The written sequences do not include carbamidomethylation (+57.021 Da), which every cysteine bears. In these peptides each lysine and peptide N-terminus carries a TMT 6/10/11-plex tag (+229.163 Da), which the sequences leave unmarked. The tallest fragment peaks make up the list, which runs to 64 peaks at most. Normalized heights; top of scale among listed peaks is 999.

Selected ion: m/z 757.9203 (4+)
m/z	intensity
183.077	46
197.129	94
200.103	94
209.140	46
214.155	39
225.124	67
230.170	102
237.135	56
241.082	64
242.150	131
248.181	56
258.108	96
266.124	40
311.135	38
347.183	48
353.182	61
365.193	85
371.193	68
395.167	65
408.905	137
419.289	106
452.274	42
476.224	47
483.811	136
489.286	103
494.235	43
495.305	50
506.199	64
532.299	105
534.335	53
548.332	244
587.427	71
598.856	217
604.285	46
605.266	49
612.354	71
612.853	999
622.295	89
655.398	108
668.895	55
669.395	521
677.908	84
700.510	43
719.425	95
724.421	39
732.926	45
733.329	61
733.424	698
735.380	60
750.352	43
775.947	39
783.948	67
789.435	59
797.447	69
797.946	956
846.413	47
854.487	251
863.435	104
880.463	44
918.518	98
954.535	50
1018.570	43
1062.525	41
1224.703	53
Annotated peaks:
612.853,b6 2+
797.946,b9 2+
733.424,b8 2+
669.395,b7 2+
854.487,b10 2+
548.332,b5 2+
408.905,b6 3+
483.811,b4 2+
242.150,y2-H2O
419.289,b3 2+
532.299,b9 3+
863.435,y7-H2O
489.286,b8 3+
230.170,whole tag
918.518,b11 2+
258.108,QE internal
200.103,QA internal
365.193,QHV internal
587.427,b1
371.193,EIQ internal
395.167,EQH internal
353.182,EIQ-H2O internal
735.380,y6-H2O
789.435,b9-NH3 2+
237.135,HV internal
1224.703,b6
209.140,HV-CO internal
494.235,EQHV internal
700.510,b2
266.124,QH internal
724.421,b8-H2O 2+
Possible identities:
- KLHEEEIQELQAQIQEQHVQI, near certain
Mods: only the fixed ones
Formula: C127[13C]8H220N34[15N]2O42
Calculated mass: 3027.6395 Da
Precursor mass error: +4.2 ppm
Explained intensity: 73%
Bond coverage: 11 of 20
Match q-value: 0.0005
From protein: Vimentin (VIM, P08670)
Residues: 236-256
Taxon: Homo sapiens
Observed mass: 3027.652 Da
Order not shown by the fragments: A12-I21

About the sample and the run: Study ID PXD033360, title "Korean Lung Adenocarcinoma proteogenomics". Derived from Homo sapiens. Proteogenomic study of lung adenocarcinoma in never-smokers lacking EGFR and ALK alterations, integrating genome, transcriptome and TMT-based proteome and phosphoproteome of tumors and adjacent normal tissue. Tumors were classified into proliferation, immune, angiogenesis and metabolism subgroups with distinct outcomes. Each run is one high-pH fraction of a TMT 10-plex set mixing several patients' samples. Sample details: material: lung tissue; clinical group: never-smoker lung adenocarcinoma without EGFR or ALK alteration; extract: tryptic peptides, high-pH reversed-phase fraction, global proteome; fraction: 13. enzyme=trypsin. Instrument and fragmentation method: Q Exactive, HCD.